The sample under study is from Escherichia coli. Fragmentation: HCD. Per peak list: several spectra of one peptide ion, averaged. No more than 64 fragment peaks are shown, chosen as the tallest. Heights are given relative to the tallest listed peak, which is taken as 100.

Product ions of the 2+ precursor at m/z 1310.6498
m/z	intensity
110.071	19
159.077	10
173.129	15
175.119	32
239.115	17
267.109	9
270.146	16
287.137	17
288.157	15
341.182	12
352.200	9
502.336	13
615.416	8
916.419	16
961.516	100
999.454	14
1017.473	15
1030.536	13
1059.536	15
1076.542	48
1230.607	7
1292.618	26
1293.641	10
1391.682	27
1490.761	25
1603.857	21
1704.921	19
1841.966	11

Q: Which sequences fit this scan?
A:
#1 SLSAQYEHTIVVTDN(deam)GC(cam)EILTLR (confidence 99%)

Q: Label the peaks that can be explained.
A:
175.119 → y1
502.336 → y4
615.416 → y5
961.516 → y8
1076.542 → y9
1292.618 → y11
1391.682 → y12
1490.761 → y13
1603.857 → y14
1841.966 → y16
288.157 → b3
916.419 → b8
1017.473 → b9
270.146 → b3-H2O
341.182 → b4-H2O
999.454 → b9-H2O
173.129 → a2
159.077 → SA internal
239.115 → HT internal
267.109 → EH internal
287.137 → SAQ internal
352.200 → HTI internal
110.071 → H immonium
1293.641 → y11 M+1